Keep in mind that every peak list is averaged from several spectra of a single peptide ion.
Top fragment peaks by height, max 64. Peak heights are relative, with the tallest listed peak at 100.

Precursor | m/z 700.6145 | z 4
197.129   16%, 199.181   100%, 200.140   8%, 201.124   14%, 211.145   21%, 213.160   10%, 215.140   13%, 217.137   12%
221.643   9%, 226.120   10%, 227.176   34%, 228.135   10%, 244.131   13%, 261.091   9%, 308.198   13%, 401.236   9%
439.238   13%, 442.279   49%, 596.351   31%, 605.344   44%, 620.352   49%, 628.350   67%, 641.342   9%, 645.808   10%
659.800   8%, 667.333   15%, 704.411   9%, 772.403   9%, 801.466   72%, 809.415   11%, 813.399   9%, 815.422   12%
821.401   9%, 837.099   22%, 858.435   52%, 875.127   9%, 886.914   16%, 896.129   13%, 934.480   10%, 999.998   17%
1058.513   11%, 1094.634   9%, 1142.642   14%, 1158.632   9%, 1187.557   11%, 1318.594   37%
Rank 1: IIM(ox)EYLDERFPHPPLMPVYPVAR (confidence 0.55) or IIMEYLDERFPHPPLM(ox)PVYPVAR (confidence 0.35)
Protein: Stringent starvation protein A (sspA, P0ACA3)
Location: 74-96
Species: Escherichia coli
Annotated peaks (best match):
- y4+, 442.279
- y4++, 221.643
- y5+, 605.344
- y6+, 704.411
- y7+, 801.466
- y7++, 401.236
- y10+, 1142.642
- y11++, 620.352
- y20+++, 809.415
- y21+++, 858.435
- y22+++, 896.129
- b2+, 227.176
- b15++, 934.480
- b16++, 999.998
- a2+, 199.181
- internal PV, 197.129
- internal PL, 211.145
- internal PPL, 308.198
- internal PPLM, 439.238

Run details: Species of origin: Escherichia coli. The method of fragmentation was HCD.